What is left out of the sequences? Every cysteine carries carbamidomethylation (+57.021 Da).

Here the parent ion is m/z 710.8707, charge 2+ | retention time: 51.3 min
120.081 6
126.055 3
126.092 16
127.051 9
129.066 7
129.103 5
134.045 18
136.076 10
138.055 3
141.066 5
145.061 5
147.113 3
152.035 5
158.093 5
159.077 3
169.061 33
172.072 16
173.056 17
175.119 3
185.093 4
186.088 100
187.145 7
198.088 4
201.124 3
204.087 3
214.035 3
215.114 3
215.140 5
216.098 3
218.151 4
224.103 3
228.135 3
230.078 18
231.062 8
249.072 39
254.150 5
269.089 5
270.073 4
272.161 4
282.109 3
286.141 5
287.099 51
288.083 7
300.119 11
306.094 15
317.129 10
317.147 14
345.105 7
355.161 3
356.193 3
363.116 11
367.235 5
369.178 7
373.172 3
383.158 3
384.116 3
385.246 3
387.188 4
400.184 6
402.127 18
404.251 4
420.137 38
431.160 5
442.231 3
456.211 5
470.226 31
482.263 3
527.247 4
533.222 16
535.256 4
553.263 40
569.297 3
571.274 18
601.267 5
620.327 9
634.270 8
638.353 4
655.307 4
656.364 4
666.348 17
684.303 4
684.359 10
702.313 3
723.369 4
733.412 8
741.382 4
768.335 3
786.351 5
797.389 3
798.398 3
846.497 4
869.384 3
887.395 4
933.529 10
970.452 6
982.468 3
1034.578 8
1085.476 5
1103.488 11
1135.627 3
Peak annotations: y1 147.113; y2 218.151; y4 404.251; y6 620.327; y7 733.412; y8 846.497; y9 933.529; y10 1034.578; y11 1135.627; b2 172.072; y1-H2O 129.103; y2-NH3 201.124; b3-NH3 269.089
Call: GNNTTSLLSQ[Deamidated]SVAK
Estimated confidence: 90%
Modified residues: deamidation on Q10
Formula: C58H101N17O24
Calculated mass: 1419.7205 Da
Backbone bonds with an ion: 10 of 13
Organism: Mus musculus
Neutral mass: 1419.727 Da

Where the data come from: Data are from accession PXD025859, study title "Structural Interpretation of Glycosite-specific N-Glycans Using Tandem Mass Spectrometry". The sample: organism: Mus musculus; material: brain; treatment: sialidase. Digestion of the proteins employed trypsin. Spectra from Orbitrap Fusion Lumos, fragmentation method HCD.